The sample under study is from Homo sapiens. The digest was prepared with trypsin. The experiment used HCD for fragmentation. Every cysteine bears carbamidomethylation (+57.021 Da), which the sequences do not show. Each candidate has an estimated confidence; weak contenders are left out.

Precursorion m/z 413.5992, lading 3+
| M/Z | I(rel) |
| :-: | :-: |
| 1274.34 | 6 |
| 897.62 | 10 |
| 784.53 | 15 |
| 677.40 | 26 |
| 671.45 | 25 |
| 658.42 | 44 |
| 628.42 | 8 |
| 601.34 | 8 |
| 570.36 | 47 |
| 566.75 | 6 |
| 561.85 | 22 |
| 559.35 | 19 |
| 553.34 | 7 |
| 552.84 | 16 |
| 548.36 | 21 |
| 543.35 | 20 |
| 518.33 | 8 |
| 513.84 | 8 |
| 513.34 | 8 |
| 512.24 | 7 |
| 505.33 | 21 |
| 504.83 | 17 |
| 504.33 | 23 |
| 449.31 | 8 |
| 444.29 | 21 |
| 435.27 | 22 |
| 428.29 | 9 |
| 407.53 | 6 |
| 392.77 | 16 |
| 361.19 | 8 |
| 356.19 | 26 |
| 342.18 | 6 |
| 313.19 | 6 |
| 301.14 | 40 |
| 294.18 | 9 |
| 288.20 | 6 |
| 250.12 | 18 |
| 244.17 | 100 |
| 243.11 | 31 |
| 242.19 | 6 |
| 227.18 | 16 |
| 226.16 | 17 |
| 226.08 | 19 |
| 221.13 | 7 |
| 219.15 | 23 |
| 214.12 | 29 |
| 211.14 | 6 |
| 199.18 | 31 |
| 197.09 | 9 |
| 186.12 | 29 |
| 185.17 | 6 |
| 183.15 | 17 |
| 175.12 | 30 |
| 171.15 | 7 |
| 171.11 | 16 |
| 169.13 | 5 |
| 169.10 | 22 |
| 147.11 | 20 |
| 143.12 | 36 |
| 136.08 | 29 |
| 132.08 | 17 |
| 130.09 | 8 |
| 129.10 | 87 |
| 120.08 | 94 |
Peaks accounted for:
147.11 y1+ +K
244.17 y2+ +P
444.29 y4+ +SL
543.35 y5+ +V
671.45 y6+ +K
784.53 y7+ +L
392.77 y7++
897.62 y8+ +L
449.31 y8++
513.34 y9++ +Q
570.36 y10++ +N
214.12 b2+ +VN
342.18 b3+ +Q
129.10 y1-H2O+
130.09 y1-NH3+
226.16 y2-H2O+
504.33 y9-H2O++
504.83 y9-NH3++
561.85 y10-NH3++
197.09 b2-NH3+
186.12 a2+
356.19 internal NQL
428.29 internal LKVS
505.33 y9-NH3++ isotope
513.84 y9++ isotope
Sequences that fit: {"VNQLLKVSLPK": "very high"}
Protein match: Platelet-activating factor acetylhydrolase IB subunit alpha2 (PAFAH1B2, P68402)
Residues whose order the peaks leave open: S8-L9